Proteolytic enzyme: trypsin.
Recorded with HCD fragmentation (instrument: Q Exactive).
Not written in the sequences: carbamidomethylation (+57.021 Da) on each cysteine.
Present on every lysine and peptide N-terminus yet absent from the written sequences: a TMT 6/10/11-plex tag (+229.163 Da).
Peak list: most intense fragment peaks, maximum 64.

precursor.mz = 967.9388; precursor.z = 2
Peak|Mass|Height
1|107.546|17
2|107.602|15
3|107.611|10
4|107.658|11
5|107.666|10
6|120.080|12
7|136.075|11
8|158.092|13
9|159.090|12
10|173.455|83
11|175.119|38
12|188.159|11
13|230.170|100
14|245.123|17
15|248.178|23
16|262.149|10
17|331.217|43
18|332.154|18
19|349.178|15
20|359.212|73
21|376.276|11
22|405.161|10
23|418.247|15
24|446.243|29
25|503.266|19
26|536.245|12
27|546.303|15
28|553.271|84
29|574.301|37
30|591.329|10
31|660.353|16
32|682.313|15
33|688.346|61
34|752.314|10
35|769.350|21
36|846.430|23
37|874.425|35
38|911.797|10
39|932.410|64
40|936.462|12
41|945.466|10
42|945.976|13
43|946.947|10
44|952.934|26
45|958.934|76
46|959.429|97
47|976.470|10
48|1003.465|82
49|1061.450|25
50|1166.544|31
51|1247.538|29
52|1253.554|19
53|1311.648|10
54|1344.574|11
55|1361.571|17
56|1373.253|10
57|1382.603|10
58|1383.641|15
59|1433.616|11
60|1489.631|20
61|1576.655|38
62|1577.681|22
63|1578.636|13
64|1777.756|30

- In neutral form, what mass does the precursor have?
  Evaluating 2 × (m/z − 1.00728) gives 1933.863 Da.

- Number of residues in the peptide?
  It has 15 residues.

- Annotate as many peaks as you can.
  y1+ +R 175.12; y2+ +S 262.15; y3+ +S 349.18; y5+ +GF 553.27; y6+ +E 682.31; y7+ +S 769.35; y8+ +Y 932.41; y9+ +E 1061.45; y10+ +W 1247.54; y11+ +N 1361.57; y13+ +GA 1489.63; y14+ +S 1576.66; b1+ +E 359.21; b2+ +S 446.24; b3+ +G 503.27; b4+ +A 574.30; b5+ +N 688.35; b6+ +W 874.43; b7+ +E 1003.47; b9+ +YS 1253.55; b10+ +E 1382.60; y1-NH3+ 158.09; y2-NH3+ 245.12; y3-NH3+ 332.15; y5-NH3+ 536.25; y7-NH3+ 752.31; a1+ 331.22; a2+ 418.25; a4+ 546.30; a5+ 660.35; a6+ 846.43; p-H2O++ 958.93; p-NH3++ 959.43; imm(F) 120.08; imm(Y) 136.08; imm(W) 159.09; whole tag 230.17

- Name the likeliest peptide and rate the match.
  ESGANWEYSEGFSSR 0.99

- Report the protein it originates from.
  CDK5RAP1-like protein (At4g36390, Q8H0V1), residues 353 to 367 (other genes whose proteins hold it: 1).

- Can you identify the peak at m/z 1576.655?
  At m/z 1576.655 the ion is y14+, which denotes the last 14 residues (SGANWEYSEGFSSR), charge 1+.

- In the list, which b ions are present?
  b1, b2, b3, b4, b5, b6, b7, b9 and b10.

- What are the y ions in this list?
  y1, y2, y3, y5, y6, y7, y8, y9, y10, y11, y13 and y14.